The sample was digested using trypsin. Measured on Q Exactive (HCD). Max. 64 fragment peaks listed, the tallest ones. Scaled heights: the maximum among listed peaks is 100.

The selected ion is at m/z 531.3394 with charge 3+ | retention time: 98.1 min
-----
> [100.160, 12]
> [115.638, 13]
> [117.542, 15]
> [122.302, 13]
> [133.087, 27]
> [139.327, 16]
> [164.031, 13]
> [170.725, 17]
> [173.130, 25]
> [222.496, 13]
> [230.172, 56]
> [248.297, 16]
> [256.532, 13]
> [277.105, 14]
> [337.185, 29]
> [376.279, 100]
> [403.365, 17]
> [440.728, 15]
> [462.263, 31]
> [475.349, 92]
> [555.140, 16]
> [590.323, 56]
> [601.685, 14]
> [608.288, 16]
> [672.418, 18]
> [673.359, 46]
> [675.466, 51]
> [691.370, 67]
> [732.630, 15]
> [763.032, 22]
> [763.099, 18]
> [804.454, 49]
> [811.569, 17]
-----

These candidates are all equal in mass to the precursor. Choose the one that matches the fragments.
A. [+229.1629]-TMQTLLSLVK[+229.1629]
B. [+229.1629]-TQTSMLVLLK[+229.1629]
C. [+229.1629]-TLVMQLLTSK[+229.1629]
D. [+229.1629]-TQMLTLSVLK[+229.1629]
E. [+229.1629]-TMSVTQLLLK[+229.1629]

Answer A: [+229.1629]-TMQTLLSLVK[+229.1629].

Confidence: 99%
Labelled peaks:
- y1, 376.28
- y2, 475.35
- b4, 691.37
- tag ion, 230.17
- b3, 590.32
- y4, 675.47
- b5, 804.45
- b4-H2O, 673.36
- b2, 462.26